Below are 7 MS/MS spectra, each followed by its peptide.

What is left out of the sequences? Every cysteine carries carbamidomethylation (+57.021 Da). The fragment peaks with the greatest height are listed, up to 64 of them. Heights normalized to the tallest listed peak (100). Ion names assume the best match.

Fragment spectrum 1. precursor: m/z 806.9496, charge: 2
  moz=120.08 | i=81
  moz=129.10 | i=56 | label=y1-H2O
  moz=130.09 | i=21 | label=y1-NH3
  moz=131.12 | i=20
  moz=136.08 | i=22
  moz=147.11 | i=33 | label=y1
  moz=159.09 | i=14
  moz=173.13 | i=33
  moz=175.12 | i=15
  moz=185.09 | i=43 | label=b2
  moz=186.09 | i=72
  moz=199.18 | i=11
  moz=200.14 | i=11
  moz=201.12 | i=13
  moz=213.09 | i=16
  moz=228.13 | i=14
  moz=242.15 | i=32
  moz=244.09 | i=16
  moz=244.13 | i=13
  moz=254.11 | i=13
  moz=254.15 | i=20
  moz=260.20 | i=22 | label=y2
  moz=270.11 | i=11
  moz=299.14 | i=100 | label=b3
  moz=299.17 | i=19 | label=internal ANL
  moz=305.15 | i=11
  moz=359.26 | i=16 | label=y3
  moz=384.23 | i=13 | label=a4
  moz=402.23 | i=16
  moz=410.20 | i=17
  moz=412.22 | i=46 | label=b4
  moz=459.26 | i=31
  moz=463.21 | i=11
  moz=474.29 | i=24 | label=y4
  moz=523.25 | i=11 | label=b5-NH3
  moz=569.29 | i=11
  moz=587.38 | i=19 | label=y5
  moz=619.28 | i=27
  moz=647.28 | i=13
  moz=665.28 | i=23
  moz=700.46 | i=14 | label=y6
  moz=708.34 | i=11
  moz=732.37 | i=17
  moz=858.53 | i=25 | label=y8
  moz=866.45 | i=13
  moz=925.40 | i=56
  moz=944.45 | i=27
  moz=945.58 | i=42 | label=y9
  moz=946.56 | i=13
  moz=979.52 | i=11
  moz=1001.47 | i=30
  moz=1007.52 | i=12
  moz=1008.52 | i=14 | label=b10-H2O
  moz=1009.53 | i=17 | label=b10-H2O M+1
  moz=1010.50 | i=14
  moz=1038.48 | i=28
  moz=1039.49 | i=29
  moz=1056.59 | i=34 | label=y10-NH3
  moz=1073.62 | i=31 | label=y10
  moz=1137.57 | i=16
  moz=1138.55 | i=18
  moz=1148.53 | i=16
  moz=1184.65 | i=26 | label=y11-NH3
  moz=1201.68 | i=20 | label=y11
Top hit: (+42.01)-AANLQQSGTLLDVLK - confident
Chemical formula: C70H121N19O24
Precursor error: +0.9 ppm
Source protein: Uncharacterized protein (5575995, A0A6I8T745)
Protein positions: 2-16

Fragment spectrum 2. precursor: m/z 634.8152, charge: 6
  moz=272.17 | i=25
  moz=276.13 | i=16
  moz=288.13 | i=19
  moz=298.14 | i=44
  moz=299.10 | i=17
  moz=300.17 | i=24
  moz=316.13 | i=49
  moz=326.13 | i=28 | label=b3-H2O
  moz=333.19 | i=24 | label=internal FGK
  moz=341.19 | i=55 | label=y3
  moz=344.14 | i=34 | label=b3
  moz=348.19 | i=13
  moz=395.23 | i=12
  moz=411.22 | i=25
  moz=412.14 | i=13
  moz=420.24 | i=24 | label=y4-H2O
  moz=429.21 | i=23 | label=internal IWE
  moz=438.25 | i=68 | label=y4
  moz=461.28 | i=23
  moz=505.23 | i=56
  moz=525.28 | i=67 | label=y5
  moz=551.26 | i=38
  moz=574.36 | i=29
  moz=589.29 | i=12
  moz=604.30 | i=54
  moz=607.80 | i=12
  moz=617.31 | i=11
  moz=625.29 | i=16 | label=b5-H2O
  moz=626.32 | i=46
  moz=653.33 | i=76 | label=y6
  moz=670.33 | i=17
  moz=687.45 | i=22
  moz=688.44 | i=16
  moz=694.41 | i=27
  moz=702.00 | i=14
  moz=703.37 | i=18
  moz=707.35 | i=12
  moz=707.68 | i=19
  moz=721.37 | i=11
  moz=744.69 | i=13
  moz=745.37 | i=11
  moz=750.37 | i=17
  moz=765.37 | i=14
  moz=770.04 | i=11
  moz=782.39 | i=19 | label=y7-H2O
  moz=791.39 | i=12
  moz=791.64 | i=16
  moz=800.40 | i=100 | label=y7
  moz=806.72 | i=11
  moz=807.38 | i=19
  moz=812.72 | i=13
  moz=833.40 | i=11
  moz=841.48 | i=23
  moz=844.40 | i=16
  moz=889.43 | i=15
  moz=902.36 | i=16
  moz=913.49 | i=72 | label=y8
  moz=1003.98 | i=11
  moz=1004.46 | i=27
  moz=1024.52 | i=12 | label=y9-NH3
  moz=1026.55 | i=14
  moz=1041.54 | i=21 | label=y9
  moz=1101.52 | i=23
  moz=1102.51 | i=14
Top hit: EDVIWELLNHAQEHFGKDKPDNFQLFQSPHGK - probable
Chemical formula: C173H251N47O51
Precursor error: -0.4 ppm
Source protein: Serotransferrin (TF, Q29443)
Protein positions: 283-314

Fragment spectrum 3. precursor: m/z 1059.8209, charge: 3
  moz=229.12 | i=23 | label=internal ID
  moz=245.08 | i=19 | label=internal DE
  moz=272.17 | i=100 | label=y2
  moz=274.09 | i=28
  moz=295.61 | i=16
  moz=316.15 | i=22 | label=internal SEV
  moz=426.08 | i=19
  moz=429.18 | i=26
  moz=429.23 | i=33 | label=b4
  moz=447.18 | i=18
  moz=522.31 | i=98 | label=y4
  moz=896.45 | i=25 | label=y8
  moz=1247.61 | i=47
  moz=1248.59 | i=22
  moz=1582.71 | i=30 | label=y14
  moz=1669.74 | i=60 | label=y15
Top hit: SLIDMYSEVLDELSGYDTSYSTADHLPR - probable
Chemical formula: C138H209N33O51S
Precursor error: -2.7 ppm

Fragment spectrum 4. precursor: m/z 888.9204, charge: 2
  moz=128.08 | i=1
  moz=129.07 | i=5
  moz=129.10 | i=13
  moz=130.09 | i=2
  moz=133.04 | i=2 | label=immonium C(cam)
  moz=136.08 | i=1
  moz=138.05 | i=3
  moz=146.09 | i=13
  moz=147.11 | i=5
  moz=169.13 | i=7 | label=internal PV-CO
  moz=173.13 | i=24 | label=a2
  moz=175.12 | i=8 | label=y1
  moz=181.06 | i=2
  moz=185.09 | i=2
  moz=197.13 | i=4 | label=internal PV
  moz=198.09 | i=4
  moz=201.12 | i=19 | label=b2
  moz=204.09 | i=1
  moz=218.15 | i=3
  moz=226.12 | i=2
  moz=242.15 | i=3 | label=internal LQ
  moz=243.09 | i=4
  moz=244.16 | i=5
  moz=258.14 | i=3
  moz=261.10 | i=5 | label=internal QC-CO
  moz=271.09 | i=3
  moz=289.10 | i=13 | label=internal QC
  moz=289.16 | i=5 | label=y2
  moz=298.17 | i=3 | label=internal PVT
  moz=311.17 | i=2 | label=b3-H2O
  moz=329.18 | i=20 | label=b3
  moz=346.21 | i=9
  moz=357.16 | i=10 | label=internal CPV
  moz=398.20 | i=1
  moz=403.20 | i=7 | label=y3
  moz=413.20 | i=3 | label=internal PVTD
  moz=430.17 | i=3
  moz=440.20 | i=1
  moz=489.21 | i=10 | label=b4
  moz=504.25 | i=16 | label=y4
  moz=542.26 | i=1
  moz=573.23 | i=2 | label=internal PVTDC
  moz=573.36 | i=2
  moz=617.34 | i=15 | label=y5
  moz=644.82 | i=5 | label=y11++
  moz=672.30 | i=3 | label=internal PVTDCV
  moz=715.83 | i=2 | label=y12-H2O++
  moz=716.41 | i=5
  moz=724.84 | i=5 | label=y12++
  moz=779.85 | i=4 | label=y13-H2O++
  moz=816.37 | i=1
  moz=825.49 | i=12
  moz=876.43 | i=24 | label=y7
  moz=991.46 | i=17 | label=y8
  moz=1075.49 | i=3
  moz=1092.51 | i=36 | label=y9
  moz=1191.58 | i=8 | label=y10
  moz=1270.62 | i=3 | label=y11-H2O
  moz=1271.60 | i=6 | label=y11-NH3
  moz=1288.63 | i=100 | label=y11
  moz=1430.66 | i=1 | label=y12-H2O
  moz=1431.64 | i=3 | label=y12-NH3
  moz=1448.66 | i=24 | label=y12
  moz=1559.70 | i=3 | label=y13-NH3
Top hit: SLQCPVTDCVLTNNR - confident
Chemical formula: C71H121N23O26S2
Precursor error: -1.8 ppm
Source protein: Fucosyltransferase (AaeL_AAEL000244, A0A1S4EVD2)
Protein positions: 86-100

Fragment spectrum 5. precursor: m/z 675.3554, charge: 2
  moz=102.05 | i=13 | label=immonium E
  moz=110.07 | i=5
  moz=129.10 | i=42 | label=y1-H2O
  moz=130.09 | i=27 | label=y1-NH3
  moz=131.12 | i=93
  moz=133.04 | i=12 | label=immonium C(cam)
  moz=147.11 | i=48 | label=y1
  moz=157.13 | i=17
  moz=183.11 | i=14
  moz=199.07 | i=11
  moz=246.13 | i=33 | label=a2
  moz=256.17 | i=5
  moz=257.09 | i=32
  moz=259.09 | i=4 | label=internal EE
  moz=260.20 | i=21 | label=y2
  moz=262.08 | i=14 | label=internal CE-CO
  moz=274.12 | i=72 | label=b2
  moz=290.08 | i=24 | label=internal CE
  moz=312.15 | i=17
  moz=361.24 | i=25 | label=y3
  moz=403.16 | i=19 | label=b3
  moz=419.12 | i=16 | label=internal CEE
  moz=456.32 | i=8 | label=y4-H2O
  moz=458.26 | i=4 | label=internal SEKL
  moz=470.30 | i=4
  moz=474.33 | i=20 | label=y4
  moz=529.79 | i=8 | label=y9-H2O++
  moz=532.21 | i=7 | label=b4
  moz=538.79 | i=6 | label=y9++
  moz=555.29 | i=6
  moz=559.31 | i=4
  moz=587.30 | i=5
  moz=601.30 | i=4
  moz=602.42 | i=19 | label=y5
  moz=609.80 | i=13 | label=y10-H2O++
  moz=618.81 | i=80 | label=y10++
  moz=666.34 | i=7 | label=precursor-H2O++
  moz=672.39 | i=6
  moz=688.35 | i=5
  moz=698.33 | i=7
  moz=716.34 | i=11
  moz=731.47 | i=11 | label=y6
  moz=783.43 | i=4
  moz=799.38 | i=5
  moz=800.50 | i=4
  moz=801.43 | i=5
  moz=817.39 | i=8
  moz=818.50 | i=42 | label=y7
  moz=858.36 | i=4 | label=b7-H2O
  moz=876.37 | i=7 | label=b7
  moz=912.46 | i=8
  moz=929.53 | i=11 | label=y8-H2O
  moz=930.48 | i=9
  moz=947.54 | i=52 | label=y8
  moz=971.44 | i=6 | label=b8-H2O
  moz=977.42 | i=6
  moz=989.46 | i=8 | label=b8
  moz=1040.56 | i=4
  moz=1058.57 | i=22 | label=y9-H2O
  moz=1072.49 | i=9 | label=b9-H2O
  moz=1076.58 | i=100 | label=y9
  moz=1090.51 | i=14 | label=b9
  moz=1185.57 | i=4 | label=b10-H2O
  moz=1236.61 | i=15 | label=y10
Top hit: LCEESEKLTLK - confident
Chemical formula: C57H100N14O21S
Precursor error: +4.0 ppm
Source protein: Uncharacterized protein (110675609, A0A6I8U0E2)
Protein positions: 163-173

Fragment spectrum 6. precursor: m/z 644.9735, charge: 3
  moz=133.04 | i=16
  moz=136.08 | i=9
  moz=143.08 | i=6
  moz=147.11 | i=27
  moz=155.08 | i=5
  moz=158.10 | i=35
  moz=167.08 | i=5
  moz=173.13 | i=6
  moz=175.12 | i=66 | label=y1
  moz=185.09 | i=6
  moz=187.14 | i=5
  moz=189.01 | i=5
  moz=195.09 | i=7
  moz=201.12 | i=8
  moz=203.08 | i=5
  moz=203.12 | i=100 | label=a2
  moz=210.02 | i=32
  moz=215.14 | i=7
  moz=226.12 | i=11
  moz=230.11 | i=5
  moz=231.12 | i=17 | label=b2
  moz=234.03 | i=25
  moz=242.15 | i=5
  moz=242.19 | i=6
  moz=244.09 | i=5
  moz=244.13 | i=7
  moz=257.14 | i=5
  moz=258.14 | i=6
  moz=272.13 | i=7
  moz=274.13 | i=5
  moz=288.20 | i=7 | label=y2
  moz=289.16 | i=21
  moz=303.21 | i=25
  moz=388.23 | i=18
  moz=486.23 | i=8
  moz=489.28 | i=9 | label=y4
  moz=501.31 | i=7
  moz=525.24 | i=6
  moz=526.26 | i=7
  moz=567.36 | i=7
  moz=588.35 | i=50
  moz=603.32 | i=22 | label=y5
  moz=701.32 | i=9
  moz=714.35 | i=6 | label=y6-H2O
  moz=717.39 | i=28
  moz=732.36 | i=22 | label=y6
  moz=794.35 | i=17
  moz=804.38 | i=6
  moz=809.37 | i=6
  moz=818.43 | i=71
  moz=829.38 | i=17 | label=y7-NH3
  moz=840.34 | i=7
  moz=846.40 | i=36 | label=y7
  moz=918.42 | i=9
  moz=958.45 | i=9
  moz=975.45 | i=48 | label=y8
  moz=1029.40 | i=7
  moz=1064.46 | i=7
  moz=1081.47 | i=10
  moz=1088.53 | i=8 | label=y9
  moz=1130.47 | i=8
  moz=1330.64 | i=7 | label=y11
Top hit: MVEDKNQLENENSNLR - confident
Chemical formula: C77H129N25O31S
Precursor error: -1.1 ppm

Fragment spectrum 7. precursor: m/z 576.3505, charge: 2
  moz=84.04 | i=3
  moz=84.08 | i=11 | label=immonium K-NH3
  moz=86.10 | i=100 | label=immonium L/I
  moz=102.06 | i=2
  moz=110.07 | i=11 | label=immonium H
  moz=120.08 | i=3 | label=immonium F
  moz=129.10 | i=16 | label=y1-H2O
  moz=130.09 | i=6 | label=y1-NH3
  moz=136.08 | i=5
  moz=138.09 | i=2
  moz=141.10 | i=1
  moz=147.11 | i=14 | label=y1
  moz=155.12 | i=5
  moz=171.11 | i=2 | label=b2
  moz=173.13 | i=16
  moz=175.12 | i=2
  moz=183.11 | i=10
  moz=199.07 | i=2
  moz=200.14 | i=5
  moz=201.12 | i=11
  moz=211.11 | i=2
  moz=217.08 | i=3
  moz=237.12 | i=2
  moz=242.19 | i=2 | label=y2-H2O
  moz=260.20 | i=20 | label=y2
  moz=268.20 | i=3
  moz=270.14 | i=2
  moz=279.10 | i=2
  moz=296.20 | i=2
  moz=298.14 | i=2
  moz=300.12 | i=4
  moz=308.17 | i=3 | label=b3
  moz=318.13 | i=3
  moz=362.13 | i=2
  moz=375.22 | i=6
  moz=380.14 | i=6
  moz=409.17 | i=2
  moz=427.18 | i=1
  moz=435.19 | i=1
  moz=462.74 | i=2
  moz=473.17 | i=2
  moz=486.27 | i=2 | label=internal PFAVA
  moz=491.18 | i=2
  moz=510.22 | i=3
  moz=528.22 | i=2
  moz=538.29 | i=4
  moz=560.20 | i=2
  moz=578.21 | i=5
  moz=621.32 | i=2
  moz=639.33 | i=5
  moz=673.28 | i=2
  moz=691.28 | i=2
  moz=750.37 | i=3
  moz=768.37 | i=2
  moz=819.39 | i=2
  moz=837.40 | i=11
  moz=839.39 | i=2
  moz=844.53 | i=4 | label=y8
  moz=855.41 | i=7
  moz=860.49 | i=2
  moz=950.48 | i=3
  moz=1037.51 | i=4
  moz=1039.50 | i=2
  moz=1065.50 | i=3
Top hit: VAHPFAVAVLK - probable
Chemical formula: C56H90N14O12
Precursor error: +0.2 ppm

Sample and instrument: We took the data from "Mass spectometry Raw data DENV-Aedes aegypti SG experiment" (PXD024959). Organisms in this study: Aedes aegypti and Dengue virus. The study looks for Aedes aegypti salivary gland proteins that bind dengue virus particles. Sucrose-purified DENV2 virions were incubated with or without salivary gland extract, re-purified on a sucrose gradient and analysed by LC-MS/MS in three biological replicates. Candidate binders were then tested by RNAi in cells and mosquitoes. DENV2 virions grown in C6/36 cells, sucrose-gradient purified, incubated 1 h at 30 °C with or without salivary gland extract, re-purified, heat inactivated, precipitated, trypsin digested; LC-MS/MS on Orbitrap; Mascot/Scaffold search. Enzyme used for proteolysis: trypsin.